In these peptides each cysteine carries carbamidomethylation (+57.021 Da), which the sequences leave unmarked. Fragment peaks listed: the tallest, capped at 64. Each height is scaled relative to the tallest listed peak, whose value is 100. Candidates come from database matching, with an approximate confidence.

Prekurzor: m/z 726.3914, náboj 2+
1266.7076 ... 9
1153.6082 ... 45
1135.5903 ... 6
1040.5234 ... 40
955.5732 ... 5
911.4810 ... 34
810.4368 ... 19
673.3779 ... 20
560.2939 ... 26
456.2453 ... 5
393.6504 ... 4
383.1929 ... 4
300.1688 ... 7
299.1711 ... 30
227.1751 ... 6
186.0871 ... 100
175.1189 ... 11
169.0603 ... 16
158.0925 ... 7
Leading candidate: GQILETHLGWAAR
Posterior probability: 99%
Also possible: none found
Modifications: none
Formula: C65H102N20O18
Precursor mass error: +0.1 ppm
Matched intensity: 95%
Bonds covered: 9 of 12
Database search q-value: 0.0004
Species: Cupriavidus metallidurans
Peptide ends: one end was not made by the enzyme
Stretches of unproven order: G1-Q2, G9-W10
Identified fragments: a2 = 158.0925, b2-NH3 = 169.0603, y1 = 175.1189, b2 = 186.0871, internal IL = 227.1751, b3 = 299.1711, y3-NH3 = 300.1688, y8²⁺ = 456.2453, y5 = 560.2939, y6 = 673.3779, y7 = 810.4368, y8 = 911.4810, y9 = 1040.5234, b10 = 1135.5903, y10 = 1153.6082

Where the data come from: Species of origin: Cupriavidus metallidurans CH34. Sample conditions: medium: Tris-buffered mineral salt medium with sodium gluconate. Proteins were subjected to digestion with trypsin. The spectra come from Orbitrap Exploris 480, and fragmentation was by HCD.